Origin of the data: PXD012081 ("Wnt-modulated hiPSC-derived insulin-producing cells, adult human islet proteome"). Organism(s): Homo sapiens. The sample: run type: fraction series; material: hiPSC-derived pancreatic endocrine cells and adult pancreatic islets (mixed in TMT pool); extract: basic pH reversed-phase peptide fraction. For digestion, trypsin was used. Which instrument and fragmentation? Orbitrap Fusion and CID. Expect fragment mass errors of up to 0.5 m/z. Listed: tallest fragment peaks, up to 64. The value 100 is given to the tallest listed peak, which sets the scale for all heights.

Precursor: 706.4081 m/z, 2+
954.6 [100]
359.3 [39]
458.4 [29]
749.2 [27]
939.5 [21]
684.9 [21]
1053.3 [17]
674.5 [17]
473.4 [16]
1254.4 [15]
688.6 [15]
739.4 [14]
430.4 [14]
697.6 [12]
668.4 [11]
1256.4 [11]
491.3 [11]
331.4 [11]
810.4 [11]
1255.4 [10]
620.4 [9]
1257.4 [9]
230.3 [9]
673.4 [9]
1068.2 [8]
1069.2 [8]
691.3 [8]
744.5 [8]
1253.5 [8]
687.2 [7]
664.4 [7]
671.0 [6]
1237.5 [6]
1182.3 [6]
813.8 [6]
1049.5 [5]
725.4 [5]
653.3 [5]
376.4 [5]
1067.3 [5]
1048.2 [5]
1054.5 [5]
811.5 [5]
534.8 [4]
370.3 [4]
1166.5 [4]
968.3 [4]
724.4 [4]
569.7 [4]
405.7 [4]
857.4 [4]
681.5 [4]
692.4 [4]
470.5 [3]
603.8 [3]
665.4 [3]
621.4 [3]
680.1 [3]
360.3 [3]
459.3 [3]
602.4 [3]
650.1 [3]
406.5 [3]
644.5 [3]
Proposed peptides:
1. [+229.1629]-EVPLAAEQVAR (99%)
Calculated monoisotopic mass: 1410.8034 Da
Mass error: -1.2 ppm
Bonds covered: 8 of 10
Protein: Zinc finger FYVE domain-containing protein 26 (ZFYVE26, Q68DK2)
Position in protein: 1344-1354
Organism: Homo sapiens
Annotated peaks:
954.6 [100] <y9+>
359.3 [39] <b1+>
458.4 [29] <b2+>
749.2 [27] <none>
939.5 [21] <b7+>
684.9 [21] <none>
1053.3 [17] <none>
674.5 [17] <none>
473.4 [16] <y4+>
1254.4 [15] <none>
688.6 [15] <none>
739.4 [14] <b5+>
430.4 [14] <a2+>
697.6 [12] <parent-H2O++>
668.4 [11] <b4+>
1256.4 [11] <none>
491.3 [11] <none>
331.4 [11] <a1+>
810.4 [11] <b6+>
1255.4 [10] <none>
620.4 [9] <none>
1257.4 [9] <none>
230.3 [9] <none>
673.4 [9] <y6+>
1068.2 [8] <none>
1069.2 [8] <none>
691.3 [8] <none>
744.5 [8] <y7+>
1253.5 [8] <none>
687.2 [7] <none>
664.4 [7] <none>
671.0 [6] <none>
1237.5 [6] <none>
1182.3 [6] <none>
813.8 [6] <none>
1049.5 [5] <b8-H2O+>
725.4 [5] <none>
653.3 [5] <none>
376.4 [5] <none>
1067.3 [5] <none>
1048.2 [5] <none>
1054.5 [5] <none>
811.5 [5] <b6+ isotope>
534.8 [4] <none>
370.3 [4] <none>
1166.5 [4] <b9+>
968.3 [4] <none>
724.4 [4] <none>
569.7 [4] <none>
405.7 [4] <none>
857.4 [4] <y8+>
681.5 [4] <none>
692.4 [4] <none>
470.5 [3] <none>
603.8 [3] <none>
665.4 [3] <none>
621.4 [3] <none>
680.1 [3] <none>
360.3 [3] <b1+ isotope>
459.3 [3] <b2+ isotope>
602.4 [3] <y5+>
650.1 [3] <none>
406.5 [3] <none>
644.5 [3] <none>